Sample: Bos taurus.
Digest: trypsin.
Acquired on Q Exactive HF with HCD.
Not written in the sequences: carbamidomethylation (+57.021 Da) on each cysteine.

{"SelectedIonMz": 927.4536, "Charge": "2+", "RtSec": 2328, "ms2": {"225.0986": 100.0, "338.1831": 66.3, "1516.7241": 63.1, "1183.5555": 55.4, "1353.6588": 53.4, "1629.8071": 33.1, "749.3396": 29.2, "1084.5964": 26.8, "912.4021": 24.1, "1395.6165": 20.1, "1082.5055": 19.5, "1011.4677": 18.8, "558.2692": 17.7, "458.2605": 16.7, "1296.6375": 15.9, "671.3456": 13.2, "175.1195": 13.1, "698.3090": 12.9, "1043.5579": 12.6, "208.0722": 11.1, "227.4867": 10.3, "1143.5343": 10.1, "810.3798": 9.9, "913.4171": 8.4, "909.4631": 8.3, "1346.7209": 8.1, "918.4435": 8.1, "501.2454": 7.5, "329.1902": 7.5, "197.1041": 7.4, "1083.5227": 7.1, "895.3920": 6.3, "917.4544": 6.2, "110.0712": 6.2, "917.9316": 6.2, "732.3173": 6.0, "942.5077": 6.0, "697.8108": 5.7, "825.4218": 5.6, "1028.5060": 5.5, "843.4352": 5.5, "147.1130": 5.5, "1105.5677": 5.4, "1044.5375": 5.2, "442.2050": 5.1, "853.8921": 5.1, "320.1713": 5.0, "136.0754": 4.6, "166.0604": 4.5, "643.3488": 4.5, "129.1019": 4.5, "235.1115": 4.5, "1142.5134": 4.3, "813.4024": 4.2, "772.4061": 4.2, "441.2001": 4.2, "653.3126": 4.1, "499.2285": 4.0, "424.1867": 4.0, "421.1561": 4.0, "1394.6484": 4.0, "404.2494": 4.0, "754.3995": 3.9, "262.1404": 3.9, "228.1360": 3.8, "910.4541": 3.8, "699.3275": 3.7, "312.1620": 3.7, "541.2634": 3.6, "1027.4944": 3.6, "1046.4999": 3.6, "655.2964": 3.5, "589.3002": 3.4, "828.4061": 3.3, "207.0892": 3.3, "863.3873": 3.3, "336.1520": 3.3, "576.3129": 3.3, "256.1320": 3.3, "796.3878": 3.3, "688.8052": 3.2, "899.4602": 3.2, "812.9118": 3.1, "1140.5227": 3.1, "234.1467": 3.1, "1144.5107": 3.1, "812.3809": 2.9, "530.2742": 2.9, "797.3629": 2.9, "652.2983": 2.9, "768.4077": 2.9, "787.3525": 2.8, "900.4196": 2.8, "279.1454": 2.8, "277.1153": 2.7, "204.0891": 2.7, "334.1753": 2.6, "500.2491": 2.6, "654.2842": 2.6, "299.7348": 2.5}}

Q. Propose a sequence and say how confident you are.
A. SHLYGITAVYPYCPGR [99%]

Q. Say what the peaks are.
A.
225.0986: b2
338.1831: b3
1516.7241: y13
1183.5555: y10
1353.6588: y12
1629.8071: y14
749.3396: y6
912.4021: y7
1082.5055: y9
1011.4677: y8
558.2692: b5
1296.6375: y11
671.3456: b6
175.1195: y1
918.4435: parent-H2O++
501.2454: b4
329.1902: y3
197.1041: a2
110.0712: imm. H
732.3173: y6-NH3
942.5077: b9
825.4218: b8-H2O
843.4352: b8
1105.5677: b10
320.1713: b3-H2O
136.0754: imm. Y
772.4061: b7
424.1867: int. YPY
421.1561: int. PYC
312.1620: y3-NH3
207.0892: b2-H2O
530.2742: a5
334.1753: int. LYG